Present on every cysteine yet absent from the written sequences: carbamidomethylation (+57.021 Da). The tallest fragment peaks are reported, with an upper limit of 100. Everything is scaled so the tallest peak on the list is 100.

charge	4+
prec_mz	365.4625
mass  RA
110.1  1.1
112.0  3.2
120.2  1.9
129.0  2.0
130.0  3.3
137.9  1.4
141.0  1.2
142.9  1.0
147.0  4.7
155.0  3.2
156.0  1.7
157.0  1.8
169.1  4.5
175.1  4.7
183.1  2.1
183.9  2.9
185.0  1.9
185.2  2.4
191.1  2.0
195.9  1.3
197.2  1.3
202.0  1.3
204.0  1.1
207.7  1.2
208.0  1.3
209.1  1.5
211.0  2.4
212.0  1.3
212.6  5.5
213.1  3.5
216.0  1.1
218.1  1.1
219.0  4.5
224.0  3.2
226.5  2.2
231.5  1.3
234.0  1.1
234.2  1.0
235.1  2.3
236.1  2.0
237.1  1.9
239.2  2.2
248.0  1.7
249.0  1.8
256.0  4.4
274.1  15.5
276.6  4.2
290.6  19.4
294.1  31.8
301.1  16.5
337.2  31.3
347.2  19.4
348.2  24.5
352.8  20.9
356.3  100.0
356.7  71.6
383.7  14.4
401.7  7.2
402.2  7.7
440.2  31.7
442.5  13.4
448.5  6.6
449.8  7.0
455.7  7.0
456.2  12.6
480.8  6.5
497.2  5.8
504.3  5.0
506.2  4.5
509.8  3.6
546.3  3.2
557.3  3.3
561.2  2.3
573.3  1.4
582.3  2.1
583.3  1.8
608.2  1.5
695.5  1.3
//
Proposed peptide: VRPVQLNASYRR (confident, 98%)
Molecular formula: C63H107N23O17
Calculated mass: 1457.8215 Da
Precursor neutral mass: 1457.821 Da
Assigned peaks:
175.1,y1+
290.6,b5++
294.1,y7+++
347.2,b6++
383.7,y6++
440.2,y7++ or b8++
504.3,y8++

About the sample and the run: The biological source of the sample is Acidithiobacillus caldus. Sample details: material: planktonic cells. Protein digestion was performed with trypsin. Instrument of acquisition: LTQ Orbitrap Elite. The fragment scans are low resolution (about ±0.5 m/z).